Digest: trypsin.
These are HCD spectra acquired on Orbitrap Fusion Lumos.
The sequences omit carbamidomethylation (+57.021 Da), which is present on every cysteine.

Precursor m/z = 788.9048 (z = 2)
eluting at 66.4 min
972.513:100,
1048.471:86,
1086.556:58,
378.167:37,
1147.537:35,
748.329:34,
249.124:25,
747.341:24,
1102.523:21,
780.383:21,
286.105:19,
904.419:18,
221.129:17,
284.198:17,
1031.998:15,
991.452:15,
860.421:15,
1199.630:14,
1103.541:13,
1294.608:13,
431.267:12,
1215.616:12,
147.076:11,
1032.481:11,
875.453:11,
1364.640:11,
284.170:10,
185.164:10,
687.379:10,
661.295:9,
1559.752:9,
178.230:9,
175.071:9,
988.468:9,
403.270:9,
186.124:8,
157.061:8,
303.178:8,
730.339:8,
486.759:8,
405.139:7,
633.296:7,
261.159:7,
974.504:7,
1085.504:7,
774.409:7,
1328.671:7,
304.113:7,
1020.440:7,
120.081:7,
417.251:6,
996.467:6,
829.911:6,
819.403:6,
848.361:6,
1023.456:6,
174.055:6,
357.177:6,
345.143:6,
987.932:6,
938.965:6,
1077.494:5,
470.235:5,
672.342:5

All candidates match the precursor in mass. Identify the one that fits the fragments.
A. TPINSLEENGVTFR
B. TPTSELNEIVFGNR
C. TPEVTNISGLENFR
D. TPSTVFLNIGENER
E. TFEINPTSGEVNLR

The answer is E. Matched fragment ions of the b and y series: 0 for A, 0 for B, 0 for C, 0 for D and 10 for E.

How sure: 99%
Assignments: imm F 120.08, a2 221.13, b2 249.12, internal EIN 357.18, b3 378.17, y9++ 486.76, y6 687.38, y7 774.41, prec-NH3++ 780.38, y8 875.45, y9 972.51, y10 1086.56, y11 1199.63, y12 1328.67
Looks chimeric with: GILFVGSGVSGGEDGAR, charge 2, m/z 789.40; its peaks: b3 284.20, y3 303.18, b4 431.27, y12 1048.47, y13 1147.54, y14 1294.61